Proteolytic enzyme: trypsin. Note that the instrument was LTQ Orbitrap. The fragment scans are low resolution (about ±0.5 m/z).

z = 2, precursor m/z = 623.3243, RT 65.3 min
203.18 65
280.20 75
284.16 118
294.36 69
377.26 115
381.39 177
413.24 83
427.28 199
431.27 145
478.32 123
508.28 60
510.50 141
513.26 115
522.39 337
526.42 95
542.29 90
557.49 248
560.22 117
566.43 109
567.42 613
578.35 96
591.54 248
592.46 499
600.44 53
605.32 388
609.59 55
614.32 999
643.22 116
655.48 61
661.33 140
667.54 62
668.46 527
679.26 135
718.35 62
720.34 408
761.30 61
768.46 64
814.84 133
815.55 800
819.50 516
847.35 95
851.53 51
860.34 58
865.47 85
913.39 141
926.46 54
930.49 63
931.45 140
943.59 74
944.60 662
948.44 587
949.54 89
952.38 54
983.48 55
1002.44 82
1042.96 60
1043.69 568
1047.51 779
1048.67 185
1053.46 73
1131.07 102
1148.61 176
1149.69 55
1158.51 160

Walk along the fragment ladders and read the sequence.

Precursor m/z 623.3243 at 2+ works out to 1244.634 Da neutral mass.

y ladder (C-terminus first), start = water + proton (19.018):
y2 294.36: +275.34 = a gap that could be C(+57.02) + D, or F + K/Q, or K/Q + M(+15.99)
y3 381.39: +87.03 = S
y4 510.50: +129.11 = E
y5 567.42: +56.92 = G
y6 668.46: +101.04 = T
y7 815.55: +147.09 = F
y8 944.60: +129.05 = E
y9 1043.69: +99.09 = V
What remains between the final y ion and the whole peptide (MH+)? 201.95 = a gap that could be A + M, or D + S, or T + T

b series (read from the N-terminus; start 1.007, a proton):
b2 203.18: +202.17 = a gap that could be A + M, or D + S, or T + T
b4 431.27: +228.09 = a gap that could be D + L/I, or E + V, or M + P, or N + N
b5 578.35: +147.08 = F
b? 865.47: +287.12 = a gap that could be M + R, or T + W
From: last b ion; to: whole peptide (MH+ - H2O); difference: 362.16 = a gap of unknown composition

Reading, N- to C-terminus: [gap 202.17]VEFTGES[gap 275.34] (unresolved stretches are given as masses).

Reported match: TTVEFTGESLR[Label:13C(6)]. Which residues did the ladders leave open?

- TT: calculated 202.095, observed 202.17
- LR[Label:13C(6)]: calculated 275.205, observed 275.34
Calculated mass 1244.634 Da; observed 1244.634 Da.

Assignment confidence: 0.99
Fragment annotation:
203.18  b2+
284.16  b3-H2O+ or y5++
294.36  y2+
381.39  y3+
413.24  b4-H2O+
431.27  b4+
510.50  y4+
522.39  y9++
567.42  y5+
578.35  b5+
614.32  prec-H2O++
661.33  b6-H2O+
668.46  y6+
718.35  b7-H2O+
815.55  y7+
865.47  b8+
926.46  y8-H2O+
944.60  y8+
1043.69  y9+
1047.51  b10-H2O+
1048.67  b10-H2O+ isotope